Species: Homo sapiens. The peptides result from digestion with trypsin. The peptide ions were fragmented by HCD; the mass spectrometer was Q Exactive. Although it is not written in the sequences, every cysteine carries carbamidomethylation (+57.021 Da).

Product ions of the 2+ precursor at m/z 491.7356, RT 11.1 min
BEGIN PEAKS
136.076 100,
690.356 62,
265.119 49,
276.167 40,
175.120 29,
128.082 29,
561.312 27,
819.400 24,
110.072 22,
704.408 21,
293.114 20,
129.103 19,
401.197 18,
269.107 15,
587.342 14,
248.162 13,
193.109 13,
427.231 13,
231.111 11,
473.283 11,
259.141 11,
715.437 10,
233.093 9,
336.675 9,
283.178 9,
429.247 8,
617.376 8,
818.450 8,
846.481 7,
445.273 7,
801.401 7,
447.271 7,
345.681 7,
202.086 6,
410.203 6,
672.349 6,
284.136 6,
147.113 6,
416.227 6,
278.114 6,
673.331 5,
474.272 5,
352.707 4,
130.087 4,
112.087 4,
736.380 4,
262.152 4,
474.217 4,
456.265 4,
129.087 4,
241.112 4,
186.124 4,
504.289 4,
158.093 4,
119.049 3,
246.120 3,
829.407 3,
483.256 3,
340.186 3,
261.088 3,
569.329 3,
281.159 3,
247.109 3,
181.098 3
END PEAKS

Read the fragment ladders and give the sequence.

For the precursor at m/z 491.7356 in charge state 2+, the neutral mass is 981.457 Da.

y series, read from the C-terminus, starting from water plus a proton (19.018):
y1 175.120: +156.102 = R
y? 504.289: +329.169 = a stretch of undetermined residues
y? 561.312: +57.023 = G
y? 690.356: +129.044 = E
y? 819.400: +129.044 = E
From: last y ion; to: whole peptide (MH+); difference: 163.06 = Y

Together the steps give YEEG<329.169>R, with each open stretch written as its mass.

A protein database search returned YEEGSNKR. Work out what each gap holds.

The gap of 329.169 is SNK, calculated 329.170.
Calculated mass 981.452 Da; observed 981.457 Da.

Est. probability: 0.99
What each peak is: 112.087 imm R-NH3, 136.076 imm Y, 158.093 y1-NH3, 175.120 y1, 265.119 a2, 281.159 y5²⁺, 293.114 b2, 336.675 y6-H2O²⁺, 345.681 y6²⁺, 401.197 y7-H2O²⁺, 410.203 y7²⁺, 504.289 y4, 561.312 y5, 672.349 y6-H2O, 673.331 y6-NH3, 690.356 y6, 819.400 y7